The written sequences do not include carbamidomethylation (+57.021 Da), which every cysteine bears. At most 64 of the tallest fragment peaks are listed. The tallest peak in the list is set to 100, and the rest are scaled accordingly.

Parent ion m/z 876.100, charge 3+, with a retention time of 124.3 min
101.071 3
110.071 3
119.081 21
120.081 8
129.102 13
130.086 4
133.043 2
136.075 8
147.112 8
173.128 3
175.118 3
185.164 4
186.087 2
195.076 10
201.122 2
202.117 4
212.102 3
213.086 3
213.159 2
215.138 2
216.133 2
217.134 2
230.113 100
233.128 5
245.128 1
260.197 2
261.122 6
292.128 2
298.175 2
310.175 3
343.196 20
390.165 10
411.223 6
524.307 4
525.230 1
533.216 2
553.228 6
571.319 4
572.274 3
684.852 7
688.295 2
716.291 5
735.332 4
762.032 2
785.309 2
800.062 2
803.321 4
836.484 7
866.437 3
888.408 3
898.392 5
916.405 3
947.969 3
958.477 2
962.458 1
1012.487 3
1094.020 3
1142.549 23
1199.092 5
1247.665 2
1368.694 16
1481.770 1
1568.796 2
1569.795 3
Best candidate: TQLPYEYYSLPFCQPSKITYK
Certainty: 99%
Also possible: none found
Molecular formula: C124H180N26O35S | Monoisotopic mass: 2625.2825 Da | Explained intensity: 79% | Bonds covered: 14 of 20 | Protein match: Transmembrane 9 superfamily member 4 (TM9SF4, Q92544) | Protein positions: 52-72 | Neutral mass: 2625.278 Da
Peak identities:
Imm-Q 101.071
Imm-F 120.081
y1-H2O 129.102
y1-NH3 130.086
Imm-C(cam) 133.043
Imm-Y 136.075
y1 147.112
SL-CO internal 173.128
SL internal 201.122
a2 202.117
b2-H2O 212.102
b2-NH3 213.086
IT internal 215.138
SK internal 216.133
PF-CO internal 217.134
b2 230.113
PY-CO internal 233.128
PF internal 245.128
PY internal 261.122
SLP internal 298.175
y2 310.175
b3 343.196
PYE internal 390.165
y3 411.223
y4 524.307
PFCQ internal 533.216
PYEY internal 553.228
y11(2+) 684.852
PYEYY internal 716.291
y18(3+) 762.032
PYEYYS internal 803.321
y7 836.484
y14(2+) 866.437
y15(2+) 947.969
y16(2+) 1012.487
y17(2+) 1094.020
y18(2+) 1142.549
y19(2+) 1199.092
y11 1368.694
y12 1481.770
y13 1568.796
y13 13C 1569.795

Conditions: The analysed material came from Homo sapiens. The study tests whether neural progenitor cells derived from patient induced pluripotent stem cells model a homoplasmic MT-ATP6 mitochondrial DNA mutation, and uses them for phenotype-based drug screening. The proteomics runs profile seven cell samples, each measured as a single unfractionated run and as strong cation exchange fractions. Conditions of this sample: method: strong cation exchange fractionation; extract: strong cation exchange peptide fraction; fraction: SCX fraction X. The digesting enzyme was trypsin. Fragmentation mode: HCD.